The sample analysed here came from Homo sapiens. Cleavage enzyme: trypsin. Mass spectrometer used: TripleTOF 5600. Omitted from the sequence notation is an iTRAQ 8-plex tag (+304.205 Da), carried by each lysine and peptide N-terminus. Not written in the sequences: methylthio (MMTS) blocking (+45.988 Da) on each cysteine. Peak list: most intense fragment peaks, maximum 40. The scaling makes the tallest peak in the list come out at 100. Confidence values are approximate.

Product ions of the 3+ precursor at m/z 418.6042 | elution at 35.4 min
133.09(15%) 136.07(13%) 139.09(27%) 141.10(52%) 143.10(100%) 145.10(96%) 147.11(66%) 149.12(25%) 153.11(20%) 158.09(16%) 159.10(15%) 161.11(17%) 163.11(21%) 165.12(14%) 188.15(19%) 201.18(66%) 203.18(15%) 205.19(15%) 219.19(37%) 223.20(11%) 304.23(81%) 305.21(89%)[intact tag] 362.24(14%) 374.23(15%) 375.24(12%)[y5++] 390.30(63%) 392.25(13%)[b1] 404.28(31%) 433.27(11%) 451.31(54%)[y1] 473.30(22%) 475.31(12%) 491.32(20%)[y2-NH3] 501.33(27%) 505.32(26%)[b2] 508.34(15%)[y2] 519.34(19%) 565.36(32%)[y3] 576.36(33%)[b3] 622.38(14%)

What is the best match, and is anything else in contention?
1. SLALGGK | good, 95%

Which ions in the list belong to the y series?
y1, y2, y3 and y5.

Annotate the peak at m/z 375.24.
The peak at m/z 375.24 comes from y5++, that is, the last 5 residues (ALGGK), charge 2+.

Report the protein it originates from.
Pyrroline-5-carboxylate reductase 2 (PYCR2, Q96C36), residues 312 to 318.